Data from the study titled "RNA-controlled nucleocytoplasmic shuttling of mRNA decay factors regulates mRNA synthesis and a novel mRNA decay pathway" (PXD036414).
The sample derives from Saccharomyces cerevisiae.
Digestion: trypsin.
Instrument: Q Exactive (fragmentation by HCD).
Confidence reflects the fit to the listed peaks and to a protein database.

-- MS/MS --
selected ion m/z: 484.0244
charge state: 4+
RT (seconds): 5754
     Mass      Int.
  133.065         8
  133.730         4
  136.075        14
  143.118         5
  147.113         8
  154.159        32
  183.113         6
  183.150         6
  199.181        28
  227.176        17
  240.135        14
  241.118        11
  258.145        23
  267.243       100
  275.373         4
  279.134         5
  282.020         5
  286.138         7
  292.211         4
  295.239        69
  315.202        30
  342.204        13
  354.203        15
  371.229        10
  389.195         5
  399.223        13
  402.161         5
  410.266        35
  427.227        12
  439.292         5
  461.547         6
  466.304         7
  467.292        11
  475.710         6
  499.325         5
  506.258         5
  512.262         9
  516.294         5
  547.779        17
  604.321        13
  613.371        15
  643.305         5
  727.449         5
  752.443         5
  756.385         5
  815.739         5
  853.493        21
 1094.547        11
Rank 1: SKVEHEAELALLNALPAK [90%]
Elemental formula: C86H145N23O27; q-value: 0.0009; From protein: Nuclear GTP-binding protein NUG1 (NUG1, P40010); Protein positions: 350-367; Organism: Saccharomyces cerevisiae; Measured neutral mass: 1932.068 Da
Explained peaks: b3 = 315.20, b10(2+) = 547.78, y6 = 613.37, b11(2+) = 604.32, b10 = 1094.55, b9(2+) = 512.26, y1 = 147.11, y5 = 499.33